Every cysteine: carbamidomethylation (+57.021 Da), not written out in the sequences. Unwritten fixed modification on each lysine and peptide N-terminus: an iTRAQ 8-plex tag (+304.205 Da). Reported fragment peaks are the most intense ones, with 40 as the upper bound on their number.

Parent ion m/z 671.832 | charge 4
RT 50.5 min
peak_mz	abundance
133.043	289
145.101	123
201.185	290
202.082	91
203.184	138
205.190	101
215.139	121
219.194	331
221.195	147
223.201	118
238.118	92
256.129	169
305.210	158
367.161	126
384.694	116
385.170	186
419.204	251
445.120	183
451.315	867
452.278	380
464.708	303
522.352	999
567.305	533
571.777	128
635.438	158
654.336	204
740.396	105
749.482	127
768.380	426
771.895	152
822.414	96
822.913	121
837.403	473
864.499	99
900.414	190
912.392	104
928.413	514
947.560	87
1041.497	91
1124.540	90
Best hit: FDSNCITPGTEFM[Oxidation]DNLAK
Match probability: 0.99
Mods: oxidation on M13
Monoisotopic mass: 2683.3083 Da
Explained intensity: 67%
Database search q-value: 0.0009
Precursor neutral mass: 2683.299 Da
Residues whose order the peaks leave open: P8-M13
Peak annotations:
- 133.043: imm C(cam)
- 202.082: internal-SN
- 215.139: internal-IT
- 238.118: internal-TPG-H2O
- 256.129: internal-TPG
- 305.210: intact tag
- 385.170: internal-PGTE
- 451.315: y1
- 452.278: b1
- 522.352: y2
- 567.305: b2
- 635.438: y3
- 654.336: b3
- 740.396: a4
- 749.482: y4
- 768.380: b4
- 771.895: y11(2+)
- 822.414: y12(2+)
- 822.913: y12(2+) iso1
- 864.499: y5
- 900.414: a5
- 928.413: b5
- 1041.497: b6
- 1124.540: b7-H2O

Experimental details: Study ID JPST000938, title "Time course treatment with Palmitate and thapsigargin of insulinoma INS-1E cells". Taxon: Rattus rattus. Proteins digested, iTRAQ 8-plex labelled, pooled, fractionated by liquid chromatography (fractions each run separately), analysed by LC-MS/MS on LTQ Orbitrap Velos. Sample conditions: material: INS-1E insulinoma cells; strain: INS-1E. Proteins were subjected to digestion with trypsin. Recorded with HCD fragmentation (instrument: LTQ Orbitrap Velos).